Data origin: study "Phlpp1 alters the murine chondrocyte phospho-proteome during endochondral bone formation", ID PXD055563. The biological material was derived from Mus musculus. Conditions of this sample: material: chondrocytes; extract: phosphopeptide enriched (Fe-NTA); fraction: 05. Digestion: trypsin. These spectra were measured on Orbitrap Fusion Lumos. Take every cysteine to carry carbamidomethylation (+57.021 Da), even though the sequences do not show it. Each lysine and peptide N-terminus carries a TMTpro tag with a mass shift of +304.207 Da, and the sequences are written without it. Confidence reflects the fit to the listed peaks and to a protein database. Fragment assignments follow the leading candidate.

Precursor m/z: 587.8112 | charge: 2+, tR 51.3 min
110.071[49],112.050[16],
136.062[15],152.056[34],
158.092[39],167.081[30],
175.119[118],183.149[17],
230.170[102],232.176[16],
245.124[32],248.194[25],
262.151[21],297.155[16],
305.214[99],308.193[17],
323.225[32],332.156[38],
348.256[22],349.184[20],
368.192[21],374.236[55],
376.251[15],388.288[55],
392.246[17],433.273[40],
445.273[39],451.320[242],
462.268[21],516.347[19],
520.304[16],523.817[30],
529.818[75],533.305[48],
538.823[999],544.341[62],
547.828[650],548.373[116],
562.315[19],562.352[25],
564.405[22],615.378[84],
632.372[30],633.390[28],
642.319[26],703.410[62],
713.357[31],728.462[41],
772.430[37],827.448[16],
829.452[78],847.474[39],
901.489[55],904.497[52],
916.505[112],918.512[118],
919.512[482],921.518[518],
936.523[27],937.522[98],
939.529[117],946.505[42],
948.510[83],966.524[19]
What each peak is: y1 +R = 175.119; y2 +S = 262.151; y3 +S = 349.184; y4 +L = 462.268; y5 +A = 533.305; y6 +V = 632.372; y7 +A = 703.410; b3 +S[Phospho]AV = 642.319; b4 +A = 713.357; y1-NH3 = 158.092; y2-NH3 = 245.124; y3-NH3 = 332.156; b2-H3PO4 = 445.273; b3-H3PO4 = 544.341; b4-H3PO4 = 615.378; b5-H3PO4 = 728.462; precursor-H3PO4++ = 538.823; tag ion = 305.214
Peptide: S[Phospho]AVALSSR (confident, 99%)
Mods: phosphorylation on S1
Chemical formula: C40[13C]7H85N12[15N]2O18P
Monoisotopic mass: 1173.6079 Da
Error: -0.1 ppm
Share of listed intensity explained: 33%
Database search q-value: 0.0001
Protein match: T-box transcription factor TBX15 (Tbx15, O70306)
Location: 7-14
Organism: Mus musculus